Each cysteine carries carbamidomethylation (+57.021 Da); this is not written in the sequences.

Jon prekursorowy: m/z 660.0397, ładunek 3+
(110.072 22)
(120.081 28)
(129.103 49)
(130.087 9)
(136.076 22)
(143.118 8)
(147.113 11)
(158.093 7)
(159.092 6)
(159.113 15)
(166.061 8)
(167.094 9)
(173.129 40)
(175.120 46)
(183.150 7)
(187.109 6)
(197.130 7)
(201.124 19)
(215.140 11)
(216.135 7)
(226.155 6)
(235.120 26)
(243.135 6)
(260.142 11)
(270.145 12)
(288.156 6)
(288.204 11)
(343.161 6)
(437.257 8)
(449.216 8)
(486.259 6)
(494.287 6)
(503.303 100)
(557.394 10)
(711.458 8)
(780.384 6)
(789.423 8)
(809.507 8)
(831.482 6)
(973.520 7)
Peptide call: SLSLSKLEDPHVDIIRR
ID confidence: strong
Mods: none
Theoretical neutral mass: 1977.1007 Da
Bonds covered: 5 of 16
Organism: Homo sapiens
Observed mass: 1977.097 Da
Order not fixed by the main ion series: S1-L2, L4-D9, P10-D13, I14-R16
Interpreted peaks: 110.072 imm. H | 158.093 y_1-17 | 173.129 a_2 | 175.120 y_1 | 201.124 b_2 | 215.140 internal-LE-28 | 216.135 internal-SK | 235.120 internal-PH | 243.135 internal-LE | 270.145 b_3-18 | 288.156 b_3 | 449.216 internal-DPHV | 486.259 internal-KLED | 503.303 y_8(2+) | 557.394 y_4 | 973.520 b_9

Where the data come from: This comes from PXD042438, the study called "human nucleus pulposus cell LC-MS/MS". Source organism: Homo sapiens. Recorded for this sample: material: nucleus pulposus cells; extract: co-immunoprecipitate, SDS-PAGE in-gel digest. Proteolysis was carried out with trypsin. MS2 spectra: HCD, acquired on Q Exactive.